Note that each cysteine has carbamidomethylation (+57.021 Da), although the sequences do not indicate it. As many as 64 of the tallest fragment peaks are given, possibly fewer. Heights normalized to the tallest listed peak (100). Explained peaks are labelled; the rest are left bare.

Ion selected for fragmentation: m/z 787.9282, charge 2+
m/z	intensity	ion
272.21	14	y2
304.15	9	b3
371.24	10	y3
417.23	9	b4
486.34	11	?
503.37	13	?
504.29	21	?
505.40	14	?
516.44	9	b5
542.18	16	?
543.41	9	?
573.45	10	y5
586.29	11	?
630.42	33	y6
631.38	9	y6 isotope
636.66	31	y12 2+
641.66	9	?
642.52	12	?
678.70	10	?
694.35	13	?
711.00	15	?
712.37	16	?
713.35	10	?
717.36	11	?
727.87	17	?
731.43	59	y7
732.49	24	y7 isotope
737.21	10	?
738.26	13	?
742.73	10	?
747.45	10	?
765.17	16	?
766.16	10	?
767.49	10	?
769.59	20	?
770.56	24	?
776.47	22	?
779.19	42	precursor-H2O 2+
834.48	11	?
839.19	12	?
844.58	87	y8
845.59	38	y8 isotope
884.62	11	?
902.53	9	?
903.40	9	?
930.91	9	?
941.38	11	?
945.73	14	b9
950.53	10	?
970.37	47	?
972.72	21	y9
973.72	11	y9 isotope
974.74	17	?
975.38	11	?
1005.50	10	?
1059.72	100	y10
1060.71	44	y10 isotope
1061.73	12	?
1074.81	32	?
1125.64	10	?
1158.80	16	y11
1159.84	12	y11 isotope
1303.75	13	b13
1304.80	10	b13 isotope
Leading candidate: TSDLVSKLTGMAVPR
Conf.: very high
Mods: none
Chemical formula: C67H119N19O22S
Precursor mass error: -5.0 ppm
Bonds covered: 10 of 14
Taxon: Bacillus subtilis
Precursor neutral mass: 1573.842 Da

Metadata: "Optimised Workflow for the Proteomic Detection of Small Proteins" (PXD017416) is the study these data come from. The material is from Bacillus subtilis subsp. subtilis str. 168. Conditions of this sample: strain: 168 trp+; material: cells (intracellular proteins); extract: Arg-C digest; method: LTQ Orbitrap Elite, CID. Acquired with CID fragmentation. The fragment scans are low resolution (about ±0.5 m/z).